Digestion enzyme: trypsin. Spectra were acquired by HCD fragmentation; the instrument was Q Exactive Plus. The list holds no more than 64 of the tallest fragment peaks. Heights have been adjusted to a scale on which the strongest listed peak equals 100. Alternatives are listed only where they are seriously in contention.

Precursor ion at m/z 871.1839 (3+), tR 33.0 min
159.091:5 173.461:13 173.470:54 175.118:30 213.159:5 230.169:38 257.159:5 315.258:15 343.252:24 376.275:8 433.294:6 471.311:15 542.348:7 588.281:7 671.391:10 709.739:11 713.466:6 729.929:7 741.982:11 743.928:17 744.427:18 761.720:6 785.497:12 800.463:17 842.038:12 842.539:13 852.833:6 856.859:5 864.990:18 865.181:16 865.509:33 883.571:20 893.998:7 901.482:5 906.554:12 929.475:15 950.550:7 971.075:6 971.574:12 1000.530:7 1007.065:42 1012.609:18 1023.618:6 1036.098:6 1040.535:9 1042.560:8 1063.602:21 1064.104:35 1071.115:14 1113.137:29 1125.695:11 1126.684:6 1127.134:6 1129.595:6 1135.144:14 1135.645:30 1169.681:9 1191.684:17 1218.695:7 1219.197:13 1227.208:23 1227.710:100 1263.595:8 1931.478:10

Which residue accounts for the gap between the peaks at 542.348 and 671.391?
The observed gap, 129.043, agrees with the residue mass of glutamate (E), 129.043.

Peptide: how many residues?
The peptide is 19 residues long.

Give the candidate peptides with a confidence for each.
(tmt)-LQAEEELSK(tmt)IEGLNLVIVR [high]

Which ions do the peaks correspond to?
b14^2 (1007.065), whole tag (230.169), b15^2+i (1064.104), precursor-17^3 (865.509), y1 (175.118), y18^2+i (1135.645), b16^2 (1113.137), b1 (343.252), b15^2 (1063.602), y8 (883.571), b9^2+i (744.427), y9 (1012.609), b11^2 (864.990), b9^2 (743.928), b10^2 (800.463), precursor-18^3 (865.181), b2 (471.311), a1 (315.258), b6 (929.475), y18^2 (1135.144), y17^2 (1071.115), y13^2+i (842.539), y12^2 (785.497), y14^2 (906.554), y13^2 (842.038), y15^2+i (971.574), y10 (1125.695), y11^2 (741.982), b4 (671.391), b17^2 (1169.681), b7 (1042.560), b3 (542.348), y6 (713.466), b8 (1129.595), y15^2 (971.075), a6 (901.482), int. LV (213.159), y2-17 (257.159)

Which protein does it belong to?
NAD-dependent epimerase/dehydratase domain-containing protein (CTHT_0053440, G0SDY4, Chaetomium thermophilum), residues 157 to 175.

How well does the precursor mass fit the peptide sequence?
The error is -2.4 ppm relative to the theoretical m/z of 871.1860.

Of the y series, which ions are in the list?
y1, y6, y8, y9, y10, y11, y12, y13, y14, y15, y17 and y18.